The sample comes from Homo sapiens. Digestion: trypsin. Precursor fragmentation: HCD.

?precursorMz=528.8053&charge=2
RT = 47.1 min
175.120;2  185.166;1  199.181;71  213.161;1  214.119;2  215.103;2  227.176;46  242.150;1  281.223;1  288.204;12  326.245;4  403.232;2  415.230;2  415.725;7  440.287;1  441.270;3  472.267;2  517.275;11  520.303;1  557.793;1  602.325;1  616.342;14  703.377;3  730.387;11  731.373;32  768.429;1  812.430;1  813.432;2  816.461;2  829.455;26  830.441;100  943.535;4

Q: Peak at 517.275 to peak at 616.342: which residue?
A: Delta = 99.067; match: valine (V) (residue mass 99.068).

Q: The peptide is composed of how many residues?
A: Its length is 9 residues.

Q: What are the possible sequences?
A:
* LIVN(+0.98)VNDLR (0.99)

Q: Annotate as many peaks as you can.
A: 175.12 (y1+), 185.17 (int IV-CO), 199.18 (a2+), 213.16 (int IV), 214.12 (int VN), 215.10 (int VN(+0.98)), 227.18 (b2+), 288.20 (y2+), 326.25 (b3+), 403.23 (y3+), 415.73 (y7++), 441.27 (b4+), 472.27 (y8++), 517.28 (y4+), 616.34 (y5+), 731.37 (y6+), 812.43 (y7-H2O+), 830.44 (y7+), 943.54 (y8+)

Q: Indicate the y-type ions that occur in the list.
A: y1, y2, y3, y4, y5, y6, y7 and y8.

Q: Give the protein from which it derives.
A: DNA replication licensing factor MCM3 (MCM3, P25205), residues 47 to 55.